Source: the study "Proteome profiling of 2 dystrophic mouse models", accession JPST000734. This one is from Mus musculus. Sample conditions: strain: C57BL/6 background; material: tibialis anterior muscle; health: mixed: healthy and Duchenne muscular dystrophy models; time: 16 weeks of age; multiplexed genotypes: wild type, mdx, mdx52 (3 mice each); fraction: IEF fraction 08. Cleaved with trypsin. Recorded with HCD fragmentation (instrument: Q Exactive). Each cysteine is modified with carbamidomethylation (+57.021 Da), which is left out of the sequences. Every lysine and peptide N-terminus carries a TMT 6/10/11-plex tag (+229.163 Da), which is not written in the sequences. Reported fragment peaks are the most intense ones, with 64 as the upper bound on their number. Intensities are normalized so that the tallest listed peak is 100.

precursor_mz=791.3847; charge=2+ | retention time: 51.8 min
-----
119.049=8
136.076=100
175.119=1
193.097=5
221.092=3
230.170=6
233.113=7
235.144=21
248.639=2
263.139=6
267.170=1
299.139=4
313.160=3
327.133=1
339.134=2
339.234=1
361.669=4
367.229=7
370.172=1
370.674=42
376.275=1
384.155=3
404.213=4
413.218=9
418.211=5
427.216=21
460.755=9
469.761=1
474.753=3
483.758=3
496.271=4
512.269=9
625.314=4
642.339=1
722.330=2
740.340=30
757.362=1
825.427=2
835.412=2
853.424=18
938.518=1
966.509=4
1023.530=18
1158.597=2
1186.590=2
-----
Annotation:
233.113 y2 +VD
367.229 b1 +H
496.271 b2 +E
625.314 b3 +E
740.340 b4 +D
853.424 b5 +L
427.216 b5++
966.509 b6 +L
483.758 b6++
1023.530 b7 +G
512.269 b7++
1186.590 b8 +Y
722.330 b4-H2O
835.412 b5-H2O
418.211 b5-H2O++
474.753 b6-H2O++
339.234 a1
825.427 a5
938.518 a6
1158.597 a8
193.097 internal GY-CO
221.092 internal GY
235.144 internal YV-CO
263.139 internal YV
299.139 internal YY-CO
327.133 internal YY
384.155 internal GYY
136.076 imm. Y
230.170 whole tag
Top candidate: HEEDLLGYYVD
Match probability: 0.99
Other candidates: n/a
Modifications: only the fixed ones; Elemental formula: C69[13C]4H105N14[15N]O24; Intensity explained: 76%; Protein's organism: Mus musculus; Neutral mass: 1580.755 Da; Specificity: one end was not made by the enzyme